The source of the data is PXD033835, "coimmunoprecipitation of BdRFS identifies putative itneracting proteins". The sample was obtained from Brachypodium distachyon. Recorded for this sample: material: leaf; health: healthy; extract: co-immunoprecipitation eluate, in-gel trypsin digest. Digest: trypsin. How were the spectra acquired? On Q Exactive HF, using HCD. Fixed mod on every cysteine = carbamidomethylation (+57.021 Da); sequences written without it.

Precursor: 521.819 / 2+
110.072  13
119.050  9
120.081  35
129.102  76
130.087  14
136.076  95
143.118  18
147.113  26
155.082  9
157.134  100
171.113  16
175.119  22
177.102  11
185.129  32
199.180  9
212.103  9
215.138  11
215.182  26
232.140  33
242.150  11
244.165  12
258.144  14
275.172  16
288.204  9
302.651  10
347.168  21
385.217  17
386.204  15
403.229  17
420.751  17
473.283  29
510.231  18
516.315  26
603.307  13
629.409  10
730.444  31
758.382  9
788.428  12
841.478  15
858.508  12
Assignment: ALQTLLQQK - firm, 99%
PTMs: none; Elemental formula: C46H83N13O14; Bond coverage: 7 of 8; Protein: alpha-amylase (LOC100821502, I1HQX9); Neutral mass: 1041.623 Da
Peaks accounted for:
129.102	y1-H2O
130.087	y1-NH3
147.113	y1
157.134	a2
185.129	b2
258.144	y2-NH3
275.172	y2
385.217	y3-H2O
386.204	y3-NH3
403.229	y3
420.751	y7-H2O(2+)
516.315	y4
629.409	y5
730.444	y6
841.478	y7-NH3
858.508	y7